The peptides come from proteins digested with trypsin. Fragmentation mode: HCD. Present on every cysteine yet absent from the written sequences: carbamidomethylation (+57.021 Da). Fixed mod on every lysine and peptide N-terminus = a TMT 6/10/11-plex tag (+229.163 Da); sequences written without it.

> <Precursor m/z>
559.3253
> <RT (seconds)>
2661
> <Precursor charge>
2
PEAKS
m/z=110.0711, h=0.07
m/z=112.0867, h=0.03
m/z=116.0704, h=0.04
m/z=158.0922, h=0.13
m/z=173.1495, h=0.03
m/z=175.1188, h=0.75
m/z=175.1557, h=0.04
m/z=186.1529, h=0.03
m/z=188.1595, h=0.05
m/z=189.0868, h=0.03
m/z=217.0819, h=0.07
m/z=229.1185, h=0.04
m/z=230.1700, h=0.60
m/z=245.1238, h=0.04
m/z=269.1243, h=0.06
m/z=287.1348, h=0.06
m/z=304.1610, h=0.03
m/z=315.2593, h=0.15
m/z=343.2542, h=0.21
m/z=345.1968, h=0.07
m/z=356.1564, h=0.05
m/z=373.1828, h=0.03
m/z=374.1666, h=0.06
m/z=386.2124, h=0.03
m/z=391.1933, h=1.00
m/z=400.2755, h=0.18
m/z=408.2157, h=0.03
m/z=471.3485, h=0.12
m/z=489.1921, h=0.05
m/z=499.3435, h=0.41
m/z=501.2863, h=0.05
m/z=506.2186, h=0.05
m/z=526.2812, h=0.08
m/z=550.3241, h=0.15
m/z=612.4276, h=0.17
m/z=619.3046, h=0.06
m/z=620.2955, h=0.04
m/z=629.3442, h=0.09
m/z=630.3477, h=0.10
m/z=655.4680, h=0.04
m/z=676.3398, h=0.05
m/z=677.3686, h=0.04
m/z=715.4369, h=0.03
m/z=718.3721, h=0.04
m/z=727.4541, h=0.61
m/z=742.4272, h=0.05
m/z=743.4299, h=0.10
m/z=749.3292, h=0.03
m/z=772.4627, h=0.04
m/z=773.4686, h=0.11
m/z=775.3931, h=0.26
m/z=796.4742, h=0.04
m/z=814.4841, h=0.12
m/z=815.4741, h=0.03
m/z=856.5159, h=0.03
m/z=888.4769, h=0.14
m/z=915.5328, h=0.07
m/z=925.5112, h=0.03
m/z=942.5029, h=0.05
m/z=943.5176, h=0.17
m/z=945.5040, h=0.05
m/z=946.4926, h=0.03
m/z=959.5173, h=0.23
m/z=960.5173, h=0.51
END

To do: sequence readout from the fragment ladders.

The precursor, m/z 559.3253 with charge state 2+, has neutral mass 1116.636 Da.

The y ions, taken from the C-terminus, build up from water plus a proton (19.018):
y1 175.1188: +156.1010 = R
y2 304.1610: +129.0422 = E
y3 391.1933: +87.0323 = S
y4 506.2186: +115.0253 = D
y5 619.3046: +113.0860 = L/I
y6 718.3721: +99.0675 = V
y7 775.3931: +57.0210 = G
Gap from the last y ion to MH+: 342.25 = L/I with the terminal +229.16

b ions in order from the N-terminus, measured from a proton (1.007):
b1 343.2542: +342.2469 = L/I with the terminal +229.16
b2 400.2755: +57.0213 = G
b3 499.3435: +99.0680 = V
b4 612.4276: +113.0841 = L/I
b5 727.4541: +115.0265 = D
b6 814.4841: +87.0300 = S
Whole peptide (MH+, less water) minus the last b ion: 285.15 = a gap, perhaps E + R, or V + W

Spectrum assigned to LGVIDSER (calc. 1116.634 Da). The ladders do not distinguish L from I.

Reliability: 99%
Peak identities: Imm-R-NH3 112.0867 | y1-NH3 158.0922 | y1 175.1188 | int. SE-CO 189.0868 | int. SE 217.0819 | int. ID 229.1185 | cleaved tag 230.1700 | y2-NH3 287.1348 | y2 304.1610 | a1 315.2593 | b1 343.2542 | y3-H2O 373.1828 | y3-NH3 374.1666 | y3 391.1933 | b2 400.2755 | a3 471.3485 | y4-NH3 489.1921 | b3 499.3435 | y4 506.2186 | precursor-H2O²⁺ 550.3241 | b4 612.4276 | y5 619.3046 | y6 718.3721 | b5 727.4541 | y7 775.3931 | b6-H2O 796.4742 | b6 814.4841 | b7-H2O 925.5112